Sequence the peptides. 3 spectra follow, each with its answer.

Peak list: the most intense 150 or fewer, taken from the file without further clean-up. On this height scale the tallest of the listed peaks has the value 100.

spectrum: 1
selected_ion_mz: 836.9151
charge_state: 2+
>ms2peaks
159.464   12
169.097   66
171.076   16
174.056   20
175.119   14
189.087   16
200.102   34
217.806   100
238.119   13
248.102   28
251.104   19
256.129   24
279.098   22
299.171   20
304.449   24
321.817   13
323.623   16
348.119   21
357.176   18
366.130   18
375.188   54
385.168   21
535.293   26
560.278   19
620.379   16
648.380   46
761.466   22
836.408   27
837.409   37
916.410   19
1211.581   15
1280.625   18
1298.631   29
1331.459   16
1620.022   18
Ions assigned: 375.19 y4, 200.10 b2 +AQ, 299.17 b3 +V, 535.29 b5 +VH, 648.38 b6 +L, 761.47 b7 +L, 1298.63 b12, 189.09 y2-H2O, 357.18 y4-H2O, 1211.58 y12-CH4SO, 1280.63 b12-H2O, 238.12 int SPA-H2O, 256.13 int SPA
Potential peptides:
  AQVVHLLSTM(+15.99)DSPAST | 0.90
Precursor error: +1.1 ppm | Organism: Homo sapiens

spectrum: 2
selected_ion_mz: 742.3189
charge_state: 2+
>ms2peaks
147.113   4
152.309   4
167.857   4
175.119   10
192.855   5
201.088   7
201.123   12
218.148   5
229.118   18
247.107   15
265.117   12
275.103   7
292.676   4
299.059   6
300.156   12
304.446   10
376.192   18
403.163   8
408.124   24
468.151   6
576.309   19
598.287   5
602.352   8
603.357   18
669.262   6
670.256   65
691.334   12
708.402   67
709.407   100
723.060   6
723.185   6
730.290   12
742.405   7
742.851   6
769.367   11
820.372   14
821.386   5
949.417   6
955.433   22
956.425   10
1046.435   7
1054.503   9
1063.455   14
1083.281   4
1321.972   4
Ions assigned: 175.12 y1 +R, 376.19 y4 +GGS, 576.31 y6 +SL, 691.33 y7 +D, 820.37 y8 +E, 949.42 y9 +E, 1063.46 y10 +N, 1046.44 y10-NH3, 275.10 b2-H2O, 403.16 b3-H2O, 265.12 a2
Potential peptides:
  EYQNEEDSLGGSR | 0.99
Precursor error: +0.7 ppm | Organism: Homo sapiens

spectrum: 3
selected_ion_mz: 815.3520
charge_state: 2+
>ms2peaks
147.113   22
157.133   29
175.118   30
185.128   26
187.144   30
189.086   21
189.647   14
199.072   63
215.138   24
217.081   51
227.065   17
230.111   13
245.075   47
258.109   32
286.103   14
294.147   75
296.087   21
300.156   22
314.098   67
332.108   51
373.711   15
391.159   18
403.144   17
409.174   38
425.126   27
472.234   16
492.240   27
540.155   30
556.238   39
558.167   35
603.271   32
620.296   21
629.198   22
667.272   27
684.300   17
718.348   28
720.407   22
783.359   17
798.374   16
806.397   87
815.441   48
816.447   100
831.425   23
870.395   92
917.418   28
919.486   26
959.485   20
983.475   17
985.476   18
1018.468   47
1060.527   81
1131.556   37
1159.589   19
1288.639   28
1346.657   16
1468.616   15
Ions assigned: 147.11 y1 +K, 294.15 y2 +M(+15.99), 409.17 y3 +D, 556.24 y4 +F, 684.30 y5 +Q, 783.36 y6 +V, 870.40 y7 +S, 983.48 y8 +L, 492.24 y8++, 245.08 b2 +ED, 332.11 b3 +S, 391.16 y3-H2O, 620.30 y5-CH4SO, 667.27 y5-NH3, 806.40 y7-CH4SO, 919.49 y8-CH4SO, 227.07 b2-H2O, 314.10 b3-H2O, 558.17 b5-H2O, 629.20 b6-H2O, 217.08 a2, 157.13 int AL-CO, 185.13 int AL, 300.16 int DAL, 403.14 int SEDA
Potential peptides:
  EDSEDALSVQFDM(+15.99)K | 0.99
Precursor error: +1.1 ppm | Organism: Homo sapiens

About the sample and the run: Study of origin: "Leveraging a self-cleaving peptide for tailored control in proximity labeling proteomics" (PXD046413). The material is from Homo sapiens. Enzymatic digestion was performed using trypsin. Data acquired on Q Exactive HF. Fragments with a clear isotope pattern were recalculated as singly charged ions.